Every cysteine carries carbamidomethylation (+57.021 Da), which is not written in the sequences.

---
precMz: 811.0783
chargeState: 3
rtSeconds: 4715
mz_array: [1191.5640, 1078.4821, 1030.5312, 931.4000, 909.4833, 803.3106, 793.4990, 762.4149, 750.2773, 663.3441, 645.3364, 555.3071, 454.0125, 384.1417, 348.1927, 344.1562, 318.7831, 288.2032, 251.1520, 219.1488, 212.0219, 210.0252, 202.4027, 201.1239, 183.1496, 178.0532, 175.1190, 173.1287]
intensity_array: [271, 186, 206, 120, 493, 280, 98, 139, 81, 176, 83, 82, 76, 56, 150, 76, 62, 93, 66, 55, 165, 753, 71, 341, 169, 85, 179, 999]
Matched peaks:
mz,ion
175.1190,y1
344.1562,b4
803.3106,y6
931.4000,y7
1030.5312,b10
1078.4821,y8
1191.5640,y9
First choice: SAQGYKPIANPILFKSDEHCR, fairly high
Modified residues: only the fixed ones; Chemical formula: C107H167N31O32S; Monoisotopic mass: 2430.2114 Da; Precursor mass error: +0.7 ppm; Cleavages seen: 7 of 20; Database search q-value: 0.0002; Protein: Uncharacterized protein (LtaPh_1803300, A0A640KDG8); Protein's organism: Leishmania tarentolae; Order taken from the database: S1-G4, Y5-N10, P11-I12, S16-C20

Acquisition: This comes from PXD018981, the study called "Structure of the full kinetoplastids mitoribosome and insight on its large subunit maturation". Species listed for the study: Leishmania tarentolae and Trypanosoma cruzi cruzi. The proteins were cleaved with trypsin. Acquisition: HCD on Q Exactive.